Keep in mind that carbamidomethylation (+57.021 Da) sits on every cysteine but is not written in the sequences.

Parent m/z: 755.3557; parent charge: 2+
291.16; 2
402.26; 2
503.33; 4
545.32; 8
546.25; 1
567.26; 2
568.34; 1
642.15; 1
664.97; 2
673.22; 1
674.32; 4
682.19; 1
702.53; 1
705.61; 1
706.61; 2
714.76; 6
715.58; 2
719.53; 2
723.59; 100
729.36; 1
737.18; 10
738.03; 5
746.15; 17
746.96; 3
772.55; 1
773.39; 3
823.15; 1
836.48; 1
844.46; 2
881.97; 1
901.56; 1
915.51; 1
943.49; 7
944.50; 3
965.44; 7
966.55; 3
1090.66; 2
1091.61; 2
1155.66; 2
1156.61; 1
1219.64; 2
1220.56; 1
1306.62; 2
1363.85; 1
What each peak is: no ion series assigned
Rank 1: not identified
Observed mass: 1508.697 Da

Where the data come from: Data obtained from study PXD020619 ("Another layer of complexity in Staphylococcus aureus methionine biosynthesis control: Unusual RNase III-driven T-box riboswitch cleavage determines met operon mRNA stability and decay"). The material is from Staphylococcus aureus subsp. aureus str. Newman. The sample: strain: Newman; material: cells; medium: chemically defined medium without methionine; treatment: methionine addition after methionine deprivation; dose: 10 mM methionine; time: 60 min after methionine addition; method: Orbitrap Elite, label-free. The proteins underwent trypsin digestion. Fragment ions were generated by CID. Expect fragment mass errors of up to 0.5 m/z.